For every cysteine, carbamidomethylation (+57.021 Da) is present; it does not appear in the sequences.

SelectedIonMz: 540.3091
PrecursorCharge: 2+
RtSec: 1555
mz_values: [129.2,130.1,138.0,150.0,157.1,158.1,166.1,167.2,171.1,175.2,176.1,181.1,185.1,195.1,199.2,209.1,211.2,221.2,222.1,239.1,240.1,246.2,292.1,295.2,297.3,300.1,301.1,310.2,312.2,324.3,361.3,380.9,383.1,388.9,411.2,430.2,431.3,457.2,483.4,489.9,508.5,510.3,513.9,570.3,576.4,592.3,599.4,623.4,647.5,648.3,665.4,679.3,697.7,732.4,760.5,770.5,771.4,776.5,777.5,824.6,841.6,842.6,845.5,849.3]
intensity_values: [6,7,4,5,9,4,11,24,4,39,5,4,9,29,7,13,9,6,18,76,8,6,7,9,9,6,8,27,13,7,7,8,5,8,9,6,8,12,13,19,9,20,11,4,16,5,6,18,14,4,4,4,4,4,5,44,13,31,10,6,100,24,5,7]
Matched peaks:
y7 841.6
b2 239.1
y6 770.5
y1 175.2
b3 310.2
y7 iso1 842.6
y4 510.3
y8++ 489.9
y5 623.4
y2 312.2
y6 iso1 771.4
b4 457.2
y2-NH3 295.2
y3 411.2
a2 211.2
y1-H2O 157.1
b3-H2O 292.1
y7-NH3 824.6
b2-H2O 221.2
b5 570.3
ID: THAFIVVHR 99%
Molecular formula: C50H78N16O11 | Intensity explained: 55% | Bonds covered: 8 of 8 | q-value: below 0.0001 | From protein: DegV family protein (MSMEG_4577, A0R108) | Residues: 150-158 | Protein's organism: Mycolicibacterium smegmatis

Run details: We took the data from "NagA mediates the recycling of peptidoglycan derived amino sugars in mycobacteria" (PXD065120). Derived from Mycolicibacterium smegmatis. Sample details: material: whole cells; medium: Middlebrook 7H9; time: mid-exponential phase (OD600 0.8); genotype: wild type. Enzymatic digestion was performed using trypsin. MS/MS acquired on Orbitrap Fusion. Low-resolution MS/MS; allow 0.5 m/z on fragment masses.